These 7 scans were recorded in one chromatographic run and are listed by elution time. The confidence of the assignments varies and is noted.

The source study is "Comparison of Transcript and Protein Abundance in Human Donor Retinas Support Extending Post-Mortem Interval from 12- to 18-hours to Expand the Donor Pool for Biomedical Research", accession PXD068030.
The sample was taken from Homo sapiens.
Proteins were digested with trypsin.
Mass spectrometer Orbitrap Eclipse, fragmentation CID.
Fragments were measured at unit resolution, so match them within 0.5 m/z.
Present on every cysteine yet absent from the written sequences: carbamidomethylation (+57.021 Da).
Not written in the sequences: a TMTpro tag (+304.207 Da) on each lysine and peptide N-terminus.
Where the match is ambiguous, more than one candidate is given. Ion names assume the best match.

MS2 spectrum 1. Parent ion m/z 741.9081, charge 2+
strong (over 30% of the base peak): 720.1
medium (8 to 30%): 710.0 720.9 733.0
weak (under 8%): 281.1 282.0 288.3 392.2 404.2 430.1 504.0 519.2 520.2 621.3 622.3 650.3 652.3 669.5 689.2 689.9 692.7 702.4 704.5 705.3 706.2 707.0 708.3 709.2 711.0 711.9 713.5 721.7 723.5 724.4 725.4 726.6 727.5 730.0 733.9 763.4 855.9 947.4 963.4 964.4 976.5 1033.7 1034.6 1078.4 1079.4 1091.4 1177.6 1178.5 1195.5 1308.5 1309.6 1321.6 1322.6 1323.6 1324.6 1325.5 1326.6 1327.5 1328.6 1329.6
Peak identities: y4 (504.0) | y9 (963.4) | b3 (621.3) | b4 (720.1) | b9 (1195.5) | precursor-H2O++ (733.0) | y9 isotope (964.4)
Best candidate: SQTVSTASELR, probability 0.98
Modifications: only the fixed ones; Error: +0.4 ppm

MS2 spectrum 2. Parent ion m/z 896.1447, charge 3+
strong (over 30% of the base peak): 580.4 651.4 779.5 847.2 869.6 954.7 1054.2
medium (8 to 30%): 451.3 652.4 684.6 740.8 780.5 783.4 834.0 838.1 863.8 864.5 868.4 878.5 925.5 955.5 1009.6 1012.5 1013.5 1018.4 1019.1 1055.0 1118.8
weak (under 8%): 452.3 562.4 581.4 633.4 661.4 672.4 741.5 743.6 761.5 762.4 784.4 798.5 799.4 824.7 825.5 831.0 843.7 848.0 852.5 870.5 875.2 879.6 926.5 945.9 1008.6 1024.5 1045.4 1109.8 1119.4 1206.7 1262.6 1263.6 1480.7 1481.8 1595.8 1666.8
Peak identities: y1 (451.3) | y2 (580.4) | y3 (651.4) | y4 (779.5) | y8 (1206.7) | y12++ (838.1) | b3 (661.4) | b5 (925.5) | b6 (1012.5) | b9++ (684.6) | b10 (1480.7) | b10++ (740.8) | b11 (1595.8) | b11++ (798.5) | b12 (1666.8) | b12++ (834.0) | b14++ (954.7) | b15++ (1018.4) | b16++ (1054.2) | b17++ (1118.8) | y2-H2O (562.4) | y4-H2O (761.5) | y4-NH3 (762.4) | b15-H2O++ (1009.6) | y1 isotope (452.3) | y2 isotope (581.4) | y3 isotope (652.4) | y4 isotope (780.5) | b5 isotope (926.5) | b10 isotope (1481.8)
Best candidate: AR(+0.98)QYTSPEEIDAQLQAEK, probability 0.98
Modifications: citrullination on R2; Error: +0.6 ppm

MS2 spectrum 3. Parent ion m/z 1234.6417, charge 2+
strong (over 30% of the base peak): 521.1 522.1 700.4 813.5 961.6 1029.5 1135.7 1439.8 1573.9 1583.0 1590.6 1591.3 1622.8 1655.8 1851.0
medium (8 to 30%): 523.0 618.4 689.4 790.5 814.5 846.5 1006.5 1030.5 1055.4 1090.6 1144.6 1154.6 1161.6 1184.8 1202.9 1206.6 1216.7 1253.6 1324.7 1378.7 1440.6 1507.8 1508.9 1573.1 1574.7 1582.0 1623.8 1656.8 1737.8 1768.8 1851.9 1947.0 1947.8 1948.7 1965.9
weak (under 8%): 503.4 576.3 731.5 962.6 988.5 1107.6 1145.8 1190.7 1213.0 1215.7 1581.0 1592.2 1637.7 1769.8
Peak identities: y6 (700.4) | y7 (813.5) | y9 (1029.5) | y10 (1144.6) | y11 (1215.7) | y12 (1378.7) | y13 (1507.8) | y14 (1622.8) | y15 (1737.8) | y16 (1851.0) | y17 (1965.9) | b2 (503.4) | b3 (618.4) | b4 (731.5) | b5 (846.5) | b6 (961.6) | b7 (1090.6) | b8 (1253.6) | b9 (1324.7) | b10 (1439.8) | b12 (1655.8) | b13 (1768.8) | b12-H2O (1637.7) | y7 isotope (814.5) | b6 isotope (962.6) | y9 isotope (1030.5) | y10 isotope (1145.8) | b10 isotope (1440.6) | y13 isotope (1508.9) | y14 isotope (1623.8) | b12 isotope (1656.8) | b13 isotope (1769.8) | y16 isotope (1851.9)
Best candidate: VVDLDDEYADTDIPTTLIR, probability 0.99
Modifications: only the fixed ones; Error: +1.4 ppm

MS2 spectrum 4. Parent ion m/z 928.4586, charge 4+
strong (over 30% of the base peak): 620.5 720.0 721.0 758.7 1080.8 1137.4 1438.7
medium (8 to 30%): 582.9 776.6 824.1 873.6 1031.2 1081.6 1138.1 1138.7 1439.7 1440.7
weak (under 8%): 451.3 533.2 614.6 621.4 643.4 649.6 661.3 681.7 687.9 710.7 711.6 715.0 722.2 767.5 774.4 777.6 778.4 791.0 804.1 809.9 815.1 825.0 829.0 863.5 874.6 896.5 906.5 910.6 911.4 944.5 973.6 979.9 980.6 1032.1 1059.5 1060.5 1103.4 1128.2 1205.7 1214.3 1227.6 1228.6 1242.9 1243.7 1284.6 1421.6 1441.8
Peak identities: y4 (533.2) | y5 (661.3) | y6 (774.4) | y8 (944.5) | y9 (1059.5) | y11 (1227.6) | y12 (1284.6) | y14 (1438.7) | y14++ (720.0) | y15++ (776.6) | b12++ (824.1) | b13++ (873.6) | b16++ (1031.2) | b17++ (1080.8) | b18++ (1137.4) | b20++ (1214.3) | y14-NH3 (1421.6) | y9 isotope (1060.5) | y11 isotope (1228.6) | y14 isotope (1439.7)
Best candidate: DNPHFEN(+0.98)GETSIVISDVLPGGPADGLLQENDR, probability 0.65 / DN(+0.98)PHFENGETSIVISDVLPGGPADGLLQENDR, probability 0.10

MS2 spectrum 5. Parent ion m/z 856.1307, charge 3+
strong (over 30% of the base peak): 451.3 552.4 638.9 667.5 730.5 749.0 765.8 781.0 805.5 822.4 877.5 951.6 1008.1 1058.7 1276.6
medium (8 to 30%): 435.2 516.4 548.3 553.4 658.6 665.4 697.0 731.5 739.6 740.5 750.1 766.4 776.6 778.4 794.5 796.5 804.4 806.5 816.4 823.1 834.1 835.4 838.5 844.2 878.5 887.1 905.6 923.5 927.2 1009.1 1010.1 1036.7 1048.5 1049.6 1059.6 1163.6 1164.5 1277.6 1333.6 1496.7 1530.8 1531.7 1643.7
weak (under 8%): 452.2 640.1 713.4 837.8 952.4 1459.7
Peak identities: y1 (451.3) | y2 (552.4) | y3 (665.4) | y4 (794.5) | y5 (923.5) | y6 (1036.7) | b5 (804.4) | b7 (1048.5) | b8 (1163.6) | b11 (1459.7) | b11++ (730.5) | b12 (1530.8) | b12++ (765.8) | b13 (1643.7) | b13++ (822.4) | b14++ (887.1) | b15++ (951.6) | b16++ (1008.1) | b17++ (1058.7) | y5-H2O (905.6) | b17-H2O++ (1049.6) | y4-H2O or a5 (776.6) | y1 isotope (452.2) | y2 isotope (553.4) | b8 isotope (1164.5) | b12 isotope (1531.7)
Best candidate: SDALIDEDPQAALEELTK, probability 0.99
Modifications: only the fixed ones; Error: +1.2 ppm

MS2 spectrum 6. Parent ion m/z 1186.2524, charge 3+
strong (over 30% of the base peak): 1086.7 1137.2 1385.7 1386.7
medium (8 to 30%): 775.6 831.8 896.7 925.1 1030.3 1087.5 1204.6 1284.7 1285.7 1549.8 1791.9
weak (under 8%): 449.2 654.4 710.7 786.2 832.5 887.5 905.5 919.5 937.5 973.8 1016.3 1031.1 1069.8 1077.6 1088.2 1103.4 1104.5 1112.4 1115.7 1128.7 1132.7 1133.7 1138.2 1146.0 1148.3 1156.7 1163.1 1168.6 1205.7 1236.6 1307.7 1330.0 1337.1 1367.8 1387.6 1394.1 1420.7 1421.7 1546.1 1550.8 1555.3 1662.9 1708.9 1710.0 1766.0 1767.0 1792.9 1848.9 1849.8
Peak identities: y4 (449.2) | y13 (1284.7) | y14 (1385.7) | y17 (1708.9) | y18 (1766.0) | b8 (1236.6) | b9 (1307.7) | b10 (1420.7) | b11 (1549.8) | b11++ (775.6) | b12 (1662.9) | b12++ (831.8) | b13 (1791.9) | b13++ (896.7) | b14 (1848.9) | b14++ (925.1) | b16++ (1030.3) | b17++ (1086.7) | b18++ (1137.2) | b17-H2O++ (1077.6) | y13 isotope (1285.7) | y14 isotope (1386.7) | b10 isotope (1421.7) | b11 isotope (1550.8) | y17 isotope (1710.0) | y18 isotope (1767.0) | b13 isotope (1792.9) | b14 isotope (1849.8)
Best candidate: LDDQSEDEALELEGPLITPGSGSIYSSPGLY, probability 0.90
Modifications: only the fixed ones; Error: +1.0 ppm

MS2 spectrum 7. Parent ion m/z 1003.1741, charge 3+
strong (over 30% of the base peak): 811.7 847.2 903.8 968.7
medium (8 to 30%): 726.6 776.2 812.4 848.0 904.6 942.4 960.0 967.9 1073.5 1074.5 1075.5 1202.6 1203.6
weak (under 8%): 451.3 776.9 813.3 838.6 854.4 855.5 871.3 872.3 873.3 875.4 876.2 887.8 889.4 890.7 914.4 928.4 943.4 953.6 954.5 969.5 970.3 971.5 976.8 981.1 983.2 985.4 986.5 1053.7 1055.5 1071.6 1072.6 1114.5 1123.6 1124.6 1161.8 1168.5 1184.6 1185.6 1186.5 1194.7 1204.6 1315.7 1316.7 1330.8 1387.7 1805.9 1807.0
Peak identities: y8 (875.4) | y10 (1073.5) | y11 (1202.6) | y12 (1315.7) | b7 (1123.6) | b8 (1194.7) | b10++ (726.6) | b11++ (776.2) | b12++ (811.7) | b13++ (847.2) | b14 (1805.9) | b14++ (903.8) | b15++ (967.9) | b18++ (1124.6) | y10-H2O (1055.5) | y11-H2O (1184.6) | y10 isotope (1074.5) | y11 isotope (1203.6) | b14 isotope (1807.0)
Best candidate: QEEAFTLAQEVAALEPTDDNSLQAL, probability 0.90
Modifications: only the fixed ones; Error: +0.3 ppm